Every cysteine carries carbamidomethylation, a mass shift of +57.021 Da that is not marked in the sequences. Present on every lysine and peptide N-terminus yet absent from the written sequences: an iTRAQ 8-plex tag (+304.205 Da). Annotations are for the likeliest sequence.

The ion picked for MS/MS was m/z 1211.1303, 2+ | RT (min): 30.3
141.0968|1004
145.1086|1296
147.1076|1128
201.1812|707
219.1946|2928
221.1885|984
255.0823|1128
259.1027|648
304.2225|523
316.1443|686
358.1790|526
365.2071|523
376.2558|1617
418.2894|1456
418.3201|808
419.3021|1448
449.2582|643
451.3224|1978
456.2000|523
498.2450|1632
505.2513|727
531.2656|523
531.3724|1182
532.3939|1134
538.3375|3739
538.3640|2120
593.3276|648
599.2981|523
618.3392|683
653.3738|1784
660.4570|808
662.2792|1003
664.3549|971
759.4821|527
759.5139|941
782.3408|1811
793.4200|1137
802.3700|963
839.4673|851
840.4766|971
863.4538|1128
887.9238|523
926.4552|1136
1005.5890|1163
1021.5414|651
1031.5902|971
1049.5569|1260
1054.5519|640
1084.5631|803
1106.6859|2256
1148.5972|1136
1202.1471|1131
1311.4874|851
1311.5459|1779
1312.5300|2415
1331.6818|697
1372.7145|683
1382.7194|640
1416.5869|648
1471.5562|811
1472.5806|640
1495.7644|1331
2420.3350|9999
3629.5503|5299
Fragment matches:
451.3224  y1+
653.3738  y3+
839.4673  y4+
1372.7145  y9+
449.2582  b2+
593.3276  b4+
664.3549  b5+
863.4538  b7+
1148.5972  b10+
1495.7644  b13+
1202.1471  prec-H2O++
Peptide call: GSGSAAQGEVSFLSWN(deam)SK, probability 85%
Modified residues: deamidation on N16
Elemental formula: C92[13C]14H165N27[15N]2O35
Theoretical neutral mass: 2420.2433 Da
Error: +1.1 ppm
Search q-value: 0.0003
Measured neutral mass: 2420.246 Da
Order not shown by the fragments: G1-S2, G3-S4, A6-Q7, G8-E9, S11-L13, N16-S17

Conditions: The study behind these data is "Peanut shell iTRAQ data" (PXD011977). The material is from Arachis hypogaea. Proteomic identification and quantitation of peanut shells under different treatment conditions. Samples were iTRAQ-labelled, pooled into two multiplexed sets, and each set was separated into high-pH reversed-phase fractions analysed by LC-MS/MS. Sample conditions: run type: fraction series; material: shell; extract: high-pH reversed-phase peptide fraction; itraq channels: mixed treatment conditions. For digestion, trypsin was used. Instrument = TripleTOF 5600.